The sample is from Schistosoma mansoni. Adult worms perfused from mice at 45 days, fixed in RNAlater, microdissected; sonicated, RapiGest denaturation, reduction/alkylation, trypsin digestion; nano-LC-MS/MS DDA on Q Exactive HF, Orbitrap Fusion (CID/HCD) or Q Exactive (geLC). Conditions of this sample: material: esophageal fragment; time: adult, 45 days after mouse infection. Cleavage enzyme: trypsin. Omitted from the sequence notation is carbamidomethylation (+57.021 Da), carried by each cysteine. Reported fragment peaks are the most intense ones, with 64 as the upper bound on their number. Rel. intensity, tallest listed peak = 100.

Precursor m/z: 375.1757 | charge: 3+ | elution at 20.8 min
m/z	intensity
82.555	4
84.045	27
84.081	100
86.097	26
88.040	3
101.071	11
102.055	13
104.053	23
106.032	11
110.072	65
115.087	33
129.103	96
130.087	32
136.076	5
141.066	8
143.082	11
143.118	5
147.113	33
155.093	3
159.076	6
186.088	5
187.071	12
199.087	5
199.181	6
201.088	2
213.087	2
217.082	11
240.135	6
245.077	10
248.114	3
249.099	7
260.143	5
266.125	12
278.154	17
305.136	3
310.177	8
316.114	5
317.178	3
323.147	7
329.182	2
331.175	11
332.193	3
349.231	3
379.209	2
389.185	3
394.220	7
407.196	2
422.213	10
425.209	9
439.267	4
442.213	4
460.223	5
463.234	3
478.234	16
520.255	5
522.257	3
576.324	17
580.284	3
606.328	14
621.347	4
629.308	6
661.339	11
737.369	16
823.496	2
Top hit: AADEMKAEMK
Certainty: 0.99
Intensity explained: 56%; Cleavages seen: 7 of 9; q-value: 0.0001; Residues whose order the peaks leave open: D3-E4
Assigned peaks:
- y1 +K, 147.113
- y2 +M, 278.154
- y3 +E, 407.196
- y4 +A, 478.234
- y5 +K, 606.328
- y6 +M, 737.369
- b2 +AA, 143.082
- y1-H2O, 129.103
- y1-NH3, 130.087
- y2-H2O, 260.143
- y3-H2O, 389.185
- y4-H2O, 460.223
- a2, 115.087
- internal ADE, 316.114
- internal KAE, 329.182
- imm(E-H2O), 84.045
- imm(K-NH3), 84.081
- imm(D), 88.040
- imm(E), 102.055
- imm(M), 104.053